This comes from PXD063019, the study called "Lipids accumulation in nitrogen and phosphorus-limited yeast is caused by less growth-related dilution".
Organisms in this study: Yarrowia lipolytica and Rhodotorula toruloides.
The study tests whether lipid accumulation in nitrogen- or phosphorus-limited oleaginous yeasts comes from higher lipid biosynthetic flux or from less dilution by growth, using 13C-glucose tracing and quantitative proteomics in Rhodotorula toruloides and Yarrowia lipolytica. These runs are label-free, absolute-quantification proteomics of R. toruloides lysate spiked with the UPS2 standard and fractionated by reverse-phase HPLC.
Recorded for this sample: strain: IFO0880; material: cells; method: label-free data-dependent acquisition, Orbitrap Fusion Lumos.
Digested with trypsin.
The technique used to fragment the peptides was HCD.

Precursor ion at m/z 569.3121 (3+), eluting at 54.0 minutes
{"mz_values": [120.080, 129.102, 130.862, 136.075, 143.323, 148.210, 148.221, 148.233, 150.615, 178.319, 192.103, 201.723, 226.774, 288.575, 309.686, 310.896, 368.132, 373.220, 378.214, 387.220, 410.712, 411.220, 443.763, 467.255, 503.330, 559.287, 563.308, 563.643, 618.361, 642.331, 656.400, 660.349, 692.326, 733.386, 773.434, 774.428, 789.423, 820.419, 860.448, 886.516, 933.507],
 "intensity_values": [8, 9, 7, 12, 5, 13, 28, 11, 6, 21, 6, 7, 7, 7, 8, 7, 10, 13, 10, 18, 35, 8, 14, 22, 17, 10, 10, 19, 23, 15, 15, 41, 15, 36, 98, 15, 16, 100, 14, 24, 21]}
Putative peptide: TGRPFTLLSDDLSRK (secure, 99%)
Modified residues: none
Explained intensity: 71%
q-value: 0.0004
Interpreted peaks: 820.419 (y_7), 773.434 (b_7), 660.349 (b_6), 733.386 (y_6), 410.712 (y_7^2+), 886.516 (b_8), 618.361 (y_5), 467.255 (y_8^2+), 933.507 (y_8), 563.643 (precursor-17^3+), 387.220 (b_7^2+), 503.330 (y_4), 642.331 (b_6-18), 774.428 (y_13^2+), 443.763 (b_8^2+), 373.220 (y_3-17), 378.214 (b_7-18^2+), 563.308 (precursor-18^3+), 129.102 (y_1-18), 120.080 (Imm-F), 309.686 (y_5^2+)